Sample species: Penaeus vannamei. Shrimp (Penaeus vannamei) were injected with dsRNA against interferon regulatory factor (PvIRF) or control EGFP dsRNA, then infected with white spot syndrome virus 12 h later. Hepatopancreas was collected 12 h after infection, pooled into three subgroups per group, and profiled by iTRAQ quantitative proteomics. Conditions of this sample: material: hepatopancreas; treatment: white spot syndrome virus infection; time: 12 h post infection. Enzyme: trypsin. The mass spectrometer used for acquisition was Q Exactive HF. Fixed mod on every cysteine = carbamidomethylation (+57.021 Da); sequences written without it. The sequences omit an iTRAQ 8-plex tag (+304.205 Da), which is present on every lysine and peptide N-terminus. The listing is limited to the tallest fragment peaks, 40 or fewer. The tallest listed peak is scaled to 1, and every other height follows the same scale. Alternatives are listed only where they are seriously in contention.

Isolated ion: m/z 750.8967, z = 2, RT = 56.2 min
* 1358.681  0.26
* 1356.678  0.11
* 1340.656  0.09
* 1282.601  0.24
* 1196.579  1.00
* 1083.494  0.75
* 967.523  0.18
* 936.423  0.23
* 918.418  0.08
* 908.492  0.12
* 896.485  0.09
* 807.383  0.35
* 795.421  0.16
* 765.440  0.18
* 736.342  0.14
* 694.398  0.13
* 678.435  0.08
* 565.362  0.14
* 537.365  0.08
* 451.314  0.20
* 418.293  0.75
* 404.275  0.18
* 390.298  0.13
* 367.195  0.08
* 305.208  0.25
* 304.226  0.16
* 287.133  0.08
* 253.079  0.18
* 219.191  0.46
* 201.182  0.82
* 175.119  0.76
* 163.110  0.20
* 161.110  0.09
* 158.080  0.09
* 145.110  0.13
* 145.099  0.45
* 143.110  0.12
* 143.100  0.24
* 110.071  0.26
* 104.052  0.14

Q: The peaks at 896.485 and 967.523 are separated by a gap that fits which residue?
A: The two peaks differ by 71.038; this matches alanine (A), residue mass 71.037.

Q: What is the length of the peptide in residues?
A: Its length is 10 residues.

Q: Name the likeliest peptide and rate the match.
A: LFEAMAMVER (99%)

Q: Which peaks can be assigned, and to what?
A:
175.119: y1
736.342: y6
807.383: y7
936.423: y8
1083.494: y9
418.293: b1
565.362: b2
694.398: b3
765.440: b4
896.485: b5
967.523: b6
287.133: y2-NH3
918.418: y8-H2O
390.298: a1
537.365: a2
104.052: M immonium
305.208: cleaved tag

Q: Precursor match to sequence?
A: The error is +0.4 ppm, given a calculated m/z of 750.8964.

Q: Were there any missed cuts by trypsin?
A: It has none.